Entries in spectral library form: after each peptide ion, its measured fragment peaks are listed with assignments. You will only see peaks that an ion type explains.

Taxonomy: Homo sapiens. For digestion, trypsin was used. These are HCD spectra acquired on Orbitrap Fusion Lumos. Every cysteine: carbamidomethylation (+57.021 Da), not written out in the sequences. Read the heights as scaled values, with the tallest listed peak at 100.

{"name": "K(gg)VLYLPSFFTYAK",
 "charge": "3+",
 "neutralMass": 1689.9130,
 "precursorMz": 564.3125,
 "ms2": [[147.112, 18, "y1"], [157.097, 22, "internal PS-CO"], [167.081, 13, "internal PS-H2O"], [185.092, 16, "internal PS"], [277.155, 15, "internal LY"], [381.214, 29, "y3"], [455.297, 33, "b3"], [480.746, 46, "y8^2"], [482.262, 38, "y4"], [618.361, 92, "b4"], [629.330, 49, "y5"], [731.446, 91, "b5"], [776.401, 37, "y6"], [863.428, 100, "y7"], [942.473, 35, "y8-H2O"], [960.485, 73, "y8"]]}
Reliability: 99%

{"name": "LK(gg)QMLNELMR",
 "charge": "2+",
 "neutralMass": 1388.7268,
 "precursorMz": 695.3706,
 "ms2": [[175.117, 8, "y1"], [306.160, 8, "y2"], [339.203, 4, "b2-NH3"], [356.229, 10, "b2"], [371.203, 4, "internal K(gg)Q"], [419.242, 6, "y3"], [484.287, 10, "b3"], [548.283, 7, "y4"], [615.321, 4, "b4"], [638.830, 18, "y9^2"], [662.330, 15, "y5"], [686.851, 4, "parent-NH3^2"], [758.393, 5, "y6-NH3"], [775.414, 26, "y6"], [906.453, 45, "y7"], [1016.509, 6, "y8-H2O"], [1017.484, 15, "y8-NH3"], [1034.511, 100, "y8"]]}
Reliability: 99%

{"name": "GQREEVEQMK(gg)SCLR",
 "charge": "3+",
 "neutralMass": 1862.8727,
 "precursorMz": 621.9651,
 "ms2": [[175.119, 29, "y1"], [535.265, 100, "y4"], [600.277, 29, "b5"], [699.339, 41, "b6"], [777.408, 67, "y5"], [828.386, 70, "b7"], [908.444, 65, "y6"], [956.443, 51, "b8"]]}
Reliability: 99%

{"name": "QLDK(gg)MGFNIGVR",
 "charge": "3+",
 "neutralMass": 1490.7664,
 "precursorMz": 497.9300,
 "ms2": [[175.119, 30, "y1"], [331.209, 100, "y3"], [444.293, 44, "y4"], [558.335, 67, "y5"], [582.283, 24, "b4-NH3"], [688.374, 14, "y6-NH3"], [745.395, 18, "y7-NH3"], [762.426, 54, "y7"], [769.370, 17, "b6-H2O"], [893.464, 19, "y8"]]}
Reliability: 99%